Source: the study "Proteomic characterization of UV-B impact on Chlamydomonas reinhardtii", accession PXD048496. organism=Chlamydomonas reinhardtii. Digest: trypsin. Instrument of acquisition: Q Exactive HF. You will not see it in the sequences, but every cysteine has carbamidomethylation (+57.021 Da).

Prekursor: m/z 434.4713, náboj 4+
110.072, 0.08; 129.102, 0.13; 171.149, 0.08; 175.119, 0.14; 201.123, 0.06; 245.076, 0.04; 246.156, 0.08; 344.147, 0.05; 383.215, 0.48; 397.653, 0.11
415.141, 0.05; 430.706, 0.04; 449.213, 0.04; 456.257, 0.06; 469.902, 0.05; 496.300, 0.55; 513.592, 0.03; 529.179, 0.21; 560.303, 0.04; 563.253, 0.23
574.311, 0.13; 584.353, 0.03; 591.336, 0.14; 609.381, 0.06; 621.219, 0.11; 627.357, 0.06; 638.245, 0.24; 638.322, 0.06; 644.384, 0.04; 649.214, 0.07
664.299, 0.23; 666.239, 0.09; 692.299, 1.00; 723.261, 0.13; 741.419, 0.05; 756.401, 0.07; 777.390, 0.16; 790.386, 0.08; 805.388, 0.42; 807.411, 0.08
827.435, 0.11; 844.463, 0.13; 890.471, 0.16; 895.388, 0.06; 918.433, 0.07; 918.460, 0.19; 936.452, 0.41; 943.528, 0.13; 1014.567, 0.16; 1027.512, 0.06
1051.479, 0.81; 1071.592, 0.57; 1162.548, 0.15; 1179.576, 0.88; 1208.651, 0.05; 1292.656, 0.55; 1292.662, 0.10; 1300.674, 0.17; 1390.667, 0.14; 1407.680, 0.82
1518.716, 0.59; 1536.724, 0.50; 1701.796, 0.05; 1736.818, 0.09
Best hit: VVEDLKDESEPYRR, 99%
Modified residues: none
Calculated monoisotopic mass: 1733.8584 Da
Mass error: -1.3 ppm
Share of listed intensity explained: 41%
Source protein: Uncharacterized protein (CHLRE_12g494100v5, A0A2K3D1T9)
Position in protein: 854-867
Explained peaks:
175.119: y1+
591.336: y4+
807.411: y6+
936.452: y7+
1051.479: y8+
1179.576: y9+
1292.662: y10+
1407.680: y11+
469.902: y11+++
1536.724: y12+
574.311: y4-NH3+
790.386: y6-NH3+
1162.548: y9-NH3+
638.322: y10-NH3++
1390.667: y11-NH3+
1518.716: y12-H2O+
171.149: a2+
245.076: ED internal
344.147: VED internal
Probable second peptide in the scan: YRENELLHAR [z=3] - y2+ 246.156, y3+ 383.215, b3+ 449.213, y4+ 496.300, b4+ 563.253, y5+ 609.381, b5+ 692.299, b6+ 805.388